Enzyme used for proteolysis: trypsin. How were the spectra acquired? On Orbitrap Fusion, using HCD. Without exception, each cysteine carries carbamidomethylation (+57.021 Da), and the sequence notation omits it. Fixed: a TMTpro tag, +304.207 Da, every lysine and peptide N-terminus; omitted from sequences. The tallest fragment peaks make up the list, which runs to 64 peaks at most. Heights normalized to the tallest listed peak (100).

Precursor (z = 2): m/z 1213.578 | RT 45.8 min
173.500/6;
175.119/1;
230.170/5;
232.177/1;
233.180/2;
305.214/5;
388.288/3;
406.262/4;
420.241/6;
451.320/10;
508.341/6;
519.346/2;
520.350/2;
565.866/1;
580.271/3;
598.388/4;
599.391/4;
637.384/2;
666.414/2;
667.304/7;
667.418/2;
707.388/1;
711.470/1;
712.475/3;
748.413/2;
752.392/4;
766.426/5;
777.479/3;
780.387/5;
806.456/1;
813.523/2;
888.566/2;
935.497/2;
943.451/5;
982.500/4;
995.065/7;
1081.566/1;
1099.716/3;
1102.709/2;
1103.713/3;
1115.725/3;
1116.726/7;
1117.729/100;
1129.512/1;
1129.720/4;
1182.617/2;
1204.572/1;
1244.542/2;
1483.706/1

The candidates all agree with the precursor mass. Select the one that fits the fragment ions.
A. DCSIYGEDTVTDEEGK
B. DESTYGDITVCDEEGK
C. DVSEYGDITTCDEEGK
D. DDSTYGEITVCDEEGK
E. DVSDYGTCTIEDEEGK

A fits best.

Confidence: 99%
Peak identities:
305.214 cleaved tag
420.241 b1
451.320 y1
508.341 y2
580.271 b2
637.384 y3
667.304 b3
748.413 y4-H2O
752.392 a4
766.426 y4
780.387 b4
943.451 b5
982.500 y6
1081.566 y7
1129.512 b7
1182.617 y8
1204.572 precursor-H2O(2+)
1244.542 b8
1483.706 y11